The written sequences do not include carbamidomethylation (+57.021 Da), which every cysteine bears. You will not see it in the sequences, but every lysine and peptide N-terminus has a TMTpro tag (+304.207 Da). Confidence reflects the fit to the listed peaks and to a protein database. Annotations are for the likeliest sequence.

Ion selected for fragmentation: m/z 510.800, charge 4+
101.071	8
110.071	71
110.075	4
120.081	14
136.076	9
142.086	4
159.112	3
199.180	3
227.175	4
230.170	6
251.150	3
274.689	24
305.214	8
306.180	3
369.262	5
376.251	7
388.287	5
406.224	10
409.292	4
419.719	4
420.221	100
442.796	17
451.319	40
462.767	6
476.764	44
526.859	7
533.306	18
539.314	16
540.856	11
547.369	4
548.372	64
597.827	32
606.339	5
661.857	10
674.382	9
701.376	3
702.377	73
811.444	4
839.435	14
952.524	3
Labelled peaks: 451.319 (y1); 548.372 (y2); 274.689 (y2²⁺); 376.251 (b1); 539.314 (b2); 702.377 (b3); 839.435 (b4); 420.221 (b4²⁺); 952.524 (b5); 476.764 (b5²⁺); 533.306 (b6²⁺); 597.827 (b7²⁺); 661.857 (b8²⁺); 674.382 (a3); 811.444 (a4); 199.180 (internal-LL-CO); 227.175 (internal-LL); 251.150 (internal-HL); 101.071 (imm. Q); 110.071 (imm. H); 136.076 (imm. Y); 305.214 (tag ion)
Call: AYYHLLEQVAPK
Match probability: 99%
Other contenders: n/a
PTMs: only the fixed ones
Chemical formula: C84[13C]14H152N18[15N]4O24
Calculated monoisotopic mass: 2039.1701 Da
Matched intensity: 83%
Bonds covered: 10 of 11
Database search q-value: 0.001
Protein: Plastin-2 (LCP1, P13796)
Residues: 298-309
Measured neutral mass: 2039.171 Da
Order taken from the database: V9-A10

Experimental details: The sample was taken from Homo sapiens. PC3 cells treated with gemfibrozil or DMSO, heat-challenged at several temperatures, soluble proteins digested, TMT16 labelled and pooled per temperature, fractionated offline, analysed on a Q Exactive. The sample: strain: PC3; fraction: 17. Enzymatic digestion was performed using trypsin. Recorded with HCD fragmentation (instrument: Q Exactive).